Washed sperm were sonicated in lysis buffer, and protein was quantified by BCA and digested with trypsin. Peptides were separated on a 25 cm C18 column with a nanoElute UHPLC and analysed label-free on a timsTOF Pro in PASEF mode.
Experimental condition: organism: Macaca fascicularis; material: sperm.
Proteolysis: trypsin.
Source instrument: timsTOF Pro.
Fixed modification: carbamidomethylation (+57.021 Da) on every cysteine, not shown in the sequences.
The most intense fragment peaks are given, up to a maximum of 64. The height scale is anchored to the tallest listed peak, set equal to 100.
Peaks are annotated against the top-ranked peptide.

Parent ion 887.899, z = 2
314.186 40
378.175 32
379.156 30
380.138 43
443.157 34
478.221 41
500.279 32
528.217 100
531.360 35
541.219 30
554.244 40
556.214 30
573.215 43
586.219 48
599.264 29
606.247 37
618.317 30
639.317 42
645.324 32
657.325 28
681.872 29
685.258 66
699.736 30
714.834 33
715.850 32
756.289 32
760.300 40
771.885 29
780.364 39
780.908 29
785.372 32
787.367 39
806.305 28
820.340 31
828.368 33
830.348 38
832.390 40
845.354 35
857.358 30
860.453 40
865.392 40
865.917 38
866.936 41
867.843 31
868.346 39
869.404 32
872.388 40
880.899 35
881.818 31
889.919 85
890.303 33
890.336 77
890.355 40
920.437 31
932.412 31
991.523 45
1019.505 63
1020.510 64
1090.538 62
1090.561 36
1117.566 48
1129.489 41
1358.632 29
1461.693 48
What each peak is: 528.217 -> a5, 556.214 -> b5, 685.258 -> b6, 756.289 -> b7, 920.437 -> y8, 1019.505 -> y9, 1020.510 -> y9 isotope, 1090.561 -> y10
Match: SEMAHEAVELTAAEMR
Confidence: tentative, 60%
Other candidates: anything else [tentative, 40%]